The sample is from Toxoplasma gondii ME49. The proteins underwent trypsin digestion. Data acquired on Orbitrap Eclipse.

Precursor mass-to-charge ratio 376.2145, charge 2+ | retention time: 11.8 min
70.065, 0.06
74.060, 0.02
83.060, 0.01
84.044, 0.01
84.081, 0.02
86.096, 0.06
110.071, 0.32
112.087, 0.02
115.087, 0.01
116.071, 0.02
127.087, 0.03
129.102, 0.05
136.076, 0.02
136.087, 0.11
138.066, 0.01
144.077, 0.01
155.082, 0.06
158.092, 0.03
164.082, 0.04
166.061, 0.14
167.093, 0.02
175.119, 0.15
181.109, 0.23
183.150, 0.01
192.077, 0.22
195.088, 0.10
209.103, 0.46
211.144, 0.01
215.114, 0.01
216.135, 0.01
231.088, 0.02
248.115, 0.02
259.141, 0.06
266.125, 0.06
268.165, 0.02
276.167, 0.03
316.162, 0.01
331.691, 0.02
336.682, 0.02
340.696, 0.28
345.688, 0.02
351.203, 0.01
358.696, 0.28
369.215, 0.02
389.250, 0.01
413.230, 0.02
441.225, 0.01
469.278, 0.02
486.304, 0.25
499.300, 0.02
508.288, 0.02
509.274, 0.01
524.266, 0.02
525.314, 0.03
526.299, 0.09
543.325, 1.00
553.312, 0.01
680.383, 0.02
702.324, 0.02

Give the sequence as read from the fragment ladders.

The precursor ion at m/z 376.2145 carries charge 2+, so its neutral mass is 750.414 Da.

In the y series, reading runs from the C-terminus and begins at water plus a proton (19.018):
y1 175.119: +156.101 = R
y2 276.167: +101.048 = T
y3 389.250: +113.083 = L/I
y4 486.304: +97.054 = P
y5 543.325: +57.021 = G
y6 680.383: +137.058 = H
Interval from the last y ion to the full peptide (MH+): 71.04 = A

Reading the b ions from the N-terminus, with a proton (1.007) as the start:
b2 209.103: +208.096 = a mass that would fit A + H
b3 266.125: +57.022 = G

It matches AHGPLTR, which is 750.414 Da by calculation. Telling L from I takes more than these masses.

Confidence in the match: 0.99
What each peak is:
70.065,immonium P
74.060,immonium T
86.096,immonium L/I
110.071,immonium H
112.087,immonium R-NH3
127.087,int(GP-CO)
155.082,int(GP)
158.092,y1-NH3
167.093,int(HG-CO)
175.119,y1
181.109,a2
183.150,int(PL-CO)
195.088,int(HG)
209.103,b2
211.144,int(PL)
248.115,b3-H2O
259.141,y2-NH3
266.125,b3
268.165,int(GPL)
276.167,y2
331.691,y6-H2O++
340.696,y6++
369.215,int(GPLT)
389.250,y3
469.278,y4-NH3
486.304,y4
525.314,y5-H2O
526.299,y5-NH3
543.325,y5
680.383,y6